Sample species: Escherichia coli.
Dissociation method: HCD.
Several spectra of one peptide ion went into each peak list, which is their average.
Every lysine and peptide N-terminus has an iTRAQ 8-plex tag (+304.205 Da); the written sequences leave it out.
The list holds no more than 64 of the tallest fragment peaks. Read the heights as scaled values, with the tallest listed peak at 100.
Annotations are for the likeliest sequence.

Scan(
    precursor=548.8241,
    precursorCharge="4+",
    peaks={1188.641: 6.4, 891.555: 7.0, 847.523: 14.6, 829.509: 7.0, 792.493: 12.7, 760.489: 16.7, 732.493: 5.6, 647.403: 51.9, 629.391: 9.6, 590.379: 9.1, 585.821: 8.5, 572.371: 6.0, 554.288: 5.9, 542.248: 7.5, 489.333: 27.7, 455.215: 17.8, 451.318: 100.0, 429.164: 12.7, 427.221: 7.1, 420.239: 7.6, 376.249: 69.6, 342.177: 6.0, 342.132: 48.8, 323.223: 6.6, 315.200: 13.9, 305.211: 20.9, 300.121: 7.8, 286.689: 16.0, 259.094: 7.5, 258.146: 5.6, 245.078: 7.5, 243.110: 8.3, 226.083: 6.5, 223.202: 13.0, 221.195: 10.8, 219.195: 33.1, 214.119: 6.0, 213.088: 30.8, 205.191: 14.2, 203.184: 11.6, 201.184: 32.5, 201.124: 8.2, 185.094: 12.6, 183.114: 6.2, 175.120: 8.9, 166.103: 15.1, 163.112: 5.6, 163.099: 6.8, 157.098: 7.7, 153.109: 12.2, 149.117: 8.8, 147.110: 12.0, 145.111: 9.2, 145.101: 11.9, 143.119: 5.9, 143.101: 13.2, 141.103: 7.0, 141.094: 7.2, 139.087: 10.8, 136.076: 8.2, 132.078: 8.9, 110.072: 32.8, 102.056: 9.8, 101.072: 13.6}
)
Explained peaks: y1 = 451.318; y4 = 792.493; y5 = 891.555; b1 = 376.249; b2 = 489.333; b3 = 590.379; b4 = 647.403; b5 = 760.489; b6 = 847.523; b9 = 1188.641; b3-18 = 572.371; b4-18 = 629.391; b6-18 = 829.509; a5 = 732.493; internal GLS = 258.146; internal SPD = 300.121; internal PDE = 342.132; internal VNQ = 342.177; internal SPDE = 429.164; internal PDEI = 455.215; internal PDEIV = 554.288; immonium Q = 101.072; immonium E = 102.056; intact tag = 305.211
Peptide: ALTGLSPDEIVNQVK - 0.99
Elemental formula: C83[13C]14H166N24[15N]2O30
Protein match: NADH-quinone oxidoreductase subunit F (nuoF, P31979)
Residues: 41-55
Residues the ladder does not order: P7-E9, N12-V14